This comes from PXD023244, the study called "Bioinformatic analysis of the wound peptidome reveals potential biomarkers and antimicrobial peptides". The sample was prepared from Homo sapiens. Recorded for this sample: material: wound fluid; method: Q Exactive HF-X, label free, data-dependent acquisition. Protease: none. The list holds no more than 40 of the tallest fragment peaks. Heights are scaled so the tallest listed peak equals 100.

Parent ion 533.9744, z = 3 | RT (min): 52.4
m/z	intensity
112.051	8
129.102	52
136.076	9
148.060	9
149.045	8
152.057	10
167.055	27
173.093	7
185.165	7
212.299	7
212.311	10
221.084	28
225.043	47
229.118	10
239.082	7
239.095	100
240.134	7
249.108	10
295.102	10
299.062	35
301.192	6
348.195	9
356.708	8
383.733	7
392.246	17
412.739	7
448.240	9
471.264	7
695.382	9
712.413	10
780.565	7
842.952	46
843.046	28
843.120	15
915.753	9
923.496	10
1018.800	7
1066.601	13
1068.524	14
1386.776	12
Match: KIREGQVEVLKATE, 0.90
Mods: none
Formula: C69H122N20O23
Matched intensity: 11%
Source protein: Caveolae-associated protein 1 (CAVIN1, Q6NZI2)
Protein positions: 327-340
Observed mass: 1598.901 Da
Order not shown by the fragments: K1-Q6, V7-L10, K11-A12
Fragment assignments:
112.051	8	?
129.102	52	?
136.076	9	?
148.060	9	y1
149.045	8	?
152.057	10	?
167.055	27	?
173.093	7	?
185.165	7	?
212.299	7	?
212.311	10	?
221.084	28	?
225.043	47	?
229.118	10	?
239.082	7	?
239.095	100	?
240.134	7	?
249.108	10	y2
295.102	10	?
299.062	35	?
301.192	6	?
348.195	9	b6-17^2+
356.708	8	b6^2+
383.733	7	?
392.246	17	?
412.739	7	?
448.240	9	y4
471.264	7	?
695.382	9	b6-17
712.413	10	b6
780.565	7	?
842.952	46	?
843.046	28	?
843.120	15	?
915.753	9	?
923.496	10	b8-17
1018.800	7	?
1066.601	13	?
1068.524	14	?
1386.776	12	?